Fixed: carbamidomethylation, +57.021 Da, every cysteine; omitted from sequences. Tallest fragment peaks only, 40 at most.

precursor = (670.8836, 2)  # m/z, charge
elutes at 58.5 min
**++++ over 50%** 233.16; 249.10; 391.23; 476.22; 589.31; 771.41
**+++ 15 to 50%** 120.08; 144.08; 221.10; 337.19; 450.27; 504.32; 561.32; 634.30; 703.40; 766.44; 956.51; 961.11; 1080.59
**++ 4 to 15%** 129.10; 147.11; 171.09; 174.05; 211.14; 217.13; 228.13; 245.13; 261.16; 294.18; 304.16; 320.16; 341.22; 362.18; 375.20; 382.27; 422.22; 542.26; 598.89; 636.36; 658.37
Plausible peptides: {"FITTLNFLPFK": 0.99}
Modified residues: none | Molecular formula: C68H101N13O15 | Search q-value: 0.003 | From protein: Uncharacterized protein (PPAR00522_LOCUS21507, A0A7S0VNQ3) | Residues: 122-132 | Order not fixed by the main ion series: F1-I2, T3-F7
Explained peaks: 391.23 = y3, 233.16 = a2, 120.08 = immonium F, 504.32 = y4, 261.16 = b2, 147.11 = y1, 375.20 = int. LNF, 129.10 = y1-18, 294.18 = y2

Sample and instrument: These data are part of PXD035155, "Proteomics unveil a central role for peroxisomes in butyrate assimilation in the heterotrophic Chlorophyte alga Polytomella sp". Sampled organism(s): Polytomella sp. SAG 198.80. The sample: strain: SAG 198.80; material: cells; medium: HAP medium with acetate (1 gC/L); time: exponential growth phase. enzyme=trypsin. Analysis was carried out on Q Exactive HF.